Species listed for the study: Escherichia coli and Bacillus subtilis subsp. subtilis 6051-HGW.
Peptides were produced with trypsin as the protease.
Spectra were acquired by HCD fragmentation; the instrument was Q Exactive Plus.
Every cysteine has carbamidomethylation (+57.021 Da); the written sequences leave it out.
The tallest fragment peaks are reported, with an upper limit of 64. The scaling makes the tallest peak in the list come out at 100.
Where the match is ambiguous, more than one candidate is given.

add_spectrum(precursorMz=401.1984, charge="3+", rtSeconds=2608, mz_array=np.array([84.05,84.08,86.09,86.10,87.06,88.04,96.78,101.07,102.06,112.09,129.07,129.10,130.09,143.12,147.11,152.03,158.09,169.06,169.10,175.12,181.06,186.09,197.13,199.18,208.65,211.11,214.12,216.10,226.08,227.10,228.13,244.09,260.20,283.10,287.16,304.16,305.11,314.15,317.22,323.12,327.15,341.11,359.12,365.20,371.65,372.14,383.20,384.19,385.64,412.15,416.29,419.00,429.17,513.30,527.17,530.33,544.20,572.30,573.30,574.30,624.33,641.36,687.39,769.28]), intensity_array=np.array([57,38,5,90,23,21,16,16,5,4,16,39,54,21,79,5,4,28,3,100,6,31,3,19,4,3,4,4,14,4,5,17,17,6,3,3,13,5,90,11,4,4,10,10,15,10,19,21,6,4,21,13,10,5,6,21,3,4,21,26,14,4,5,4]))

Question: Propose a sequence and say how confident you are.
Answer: GQNEDQNVGIK
How sure: 0.99

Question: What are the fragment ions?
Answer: 84.05 (Imm-E-H2O), 84.08 (Imm-K-NH3), 86.10 (Imm-L/I), 87.06 (Imm-N), 88.04 (Imm-D), 101.07 (Imm-Q), 102.06 (Imm-E), 129.10 (y(1)-H2O), 130.09 (y(1)-NH3), 147.11 (y(1)), 158.09 (a(2)), 169.06 (b(2)-NH3), 186.09 (b(2)), 208.65 (y(4)^2), 214.12 (int. NV), 216.10 (int. NE-CO), 226.08 (int. NE-H2O), 244.09 (int. NE), 260.20 (y(2)), 283.10 (b(3)-NH3), 317.22 (y(3)), 341.11 (int. NED-H2O), 359.12 (int. NED), 412.15 (b(4)-NH3), 416.29 (y(4)), 429.17 (b(4)), 513.30 (y(5)-NH3), 527.17 (b(5)-NH3), 530.33 (y(5)), 544.20 (b(5)), 641.36 (y(6)-NH3), 769.28 (b(7)-NH3)

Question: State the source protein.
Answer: Chaperonin GroEL (groEL, P0A6F7, Escherichia coli), residues 431 to 441.

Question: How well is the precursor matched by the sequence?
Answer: Calculation gives m/z 401.1984, hence an error of -0.1 ppm.

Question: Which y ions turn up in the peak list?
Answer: y1, y2, y3, y4 and y5.

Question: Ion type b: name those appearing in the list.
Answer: b2, b4 and b5.